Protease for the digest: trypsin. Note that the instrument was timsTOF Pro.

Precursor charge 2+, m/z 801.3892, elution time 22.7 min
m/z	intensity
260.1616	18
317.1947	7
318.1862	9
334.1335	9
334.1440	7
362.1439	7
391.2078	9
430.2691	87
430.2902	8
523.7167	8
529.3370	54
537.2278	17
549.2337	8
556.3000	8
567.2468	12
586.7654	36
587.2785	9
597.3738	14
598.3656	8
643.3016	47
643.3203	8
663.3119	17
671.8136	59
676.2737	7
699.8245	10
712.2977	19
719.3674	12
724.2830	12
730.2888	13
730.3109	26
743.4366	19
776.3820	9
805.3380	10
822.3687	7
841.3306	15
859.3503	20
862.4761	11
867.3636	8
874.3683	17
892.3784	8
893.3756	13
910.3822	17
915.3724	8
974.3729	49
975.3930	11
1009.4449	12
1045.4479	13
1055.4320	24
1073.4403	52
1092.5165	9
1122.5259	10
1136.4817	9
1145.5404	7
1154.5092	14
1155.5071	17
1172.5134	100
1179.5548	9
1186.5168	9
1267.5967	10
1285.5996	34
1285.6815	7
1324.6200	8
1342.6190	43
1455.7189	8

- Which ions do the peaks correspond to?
    260.16 y2
  334.14 b3-18
  430.27 y4
  529.34 y5
  549.23 b5-18
  567.25 b5
  712.30 b6-18
  730.31 b6
  743.44 y7
  841.33 b7-18
  859.35 b7
  974.37 b8
  1045.45 a9
  1055.43 b9-18
  1073.44 b9
  1154.51 b10-18
  1155.51 b10-17
  1172.51 b10
  1267.60 b11-18
  1285.60 b11
  1324.62 b12-18
  1342.62 b12
  1455.72 b13

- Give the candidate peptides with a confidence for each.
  {"YSTSQYEDVVIGIQ": 0.98}

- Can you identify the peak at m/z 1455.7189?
  Peak m/z 1455.7189 -> b13: the first 13 residues (YSTSQYEDVVIGI), charge 1+.